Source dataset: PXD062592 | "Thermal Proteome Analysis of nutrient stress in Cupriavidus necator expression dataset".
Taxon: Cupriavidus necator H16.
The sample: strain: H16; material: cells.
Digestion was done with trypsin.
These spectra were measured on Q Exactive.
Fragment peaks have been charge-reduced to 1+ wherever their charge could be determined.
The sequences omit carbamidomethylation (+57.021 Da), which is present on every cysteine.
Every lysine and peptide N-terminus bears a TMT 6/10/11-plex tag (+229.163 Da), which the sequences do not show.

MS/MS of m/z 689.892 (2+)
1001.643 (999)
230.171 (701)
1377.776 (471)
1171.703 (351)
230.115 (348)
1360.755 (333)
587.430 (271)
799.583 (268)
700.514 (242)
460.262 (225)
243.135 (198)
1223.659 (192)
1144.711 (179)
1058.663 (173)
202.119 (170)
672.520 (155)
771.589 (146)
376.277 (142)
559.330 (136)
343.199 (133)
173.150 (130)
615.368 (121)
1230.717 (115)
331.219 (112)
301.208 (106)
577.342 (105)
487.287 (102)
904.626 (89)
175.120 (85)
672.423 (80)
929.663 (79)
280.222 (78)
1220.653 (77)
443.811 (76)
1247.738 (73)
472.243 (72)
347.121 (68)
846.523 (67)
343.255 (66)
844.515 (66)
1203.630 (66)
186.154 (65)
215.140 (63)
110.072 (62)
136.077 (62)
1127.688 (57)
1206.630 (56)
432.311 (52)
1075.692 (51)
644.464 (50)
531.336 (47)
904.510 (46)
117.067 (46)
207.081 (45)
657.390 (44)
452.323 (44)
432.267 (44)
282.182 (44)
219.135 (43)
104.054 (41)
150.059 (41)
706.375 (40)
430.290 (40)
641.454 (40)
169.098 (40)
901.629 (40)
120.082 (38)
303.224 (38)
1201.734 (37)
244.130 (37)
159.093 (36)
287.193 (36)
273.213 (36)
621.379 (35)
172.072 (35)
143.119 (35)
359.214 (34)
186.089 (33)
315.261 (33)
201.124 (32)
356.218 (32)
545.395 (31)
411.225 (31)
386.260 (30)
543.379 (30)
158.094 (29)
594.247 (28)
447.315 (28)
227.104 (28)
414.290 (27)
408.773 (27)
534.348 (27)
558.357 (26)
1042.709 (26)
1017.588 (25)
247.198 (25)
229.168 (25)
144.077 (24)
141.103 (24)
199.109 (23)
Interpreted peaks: 150.059 [y1], 207.081 [y2], 587.430 [b1], 700.514 [b2], 799.583 [b3], 443.811 [b4^2], 1001.643 [b5], 1058.663 [b6], 615.368 [b8^2], 672.520 [a2], 771.589 [a3], 104.054 [imm M], 230.171 [intact tag]
Possible peptides:
- KIVSDGNGM 99%
Modifications: only the fixed ones
Molecular formula: C53[13C]8H105N13[15N]2O18S
Calculated monoisotopic mass: 1377.7692 Da
Bonds covered: 8 of 8
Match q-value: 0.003
Organism: Gallus gallus
Precursor neutral mass: 1377.769 Da
Cleavage: one end was not made by the enzyme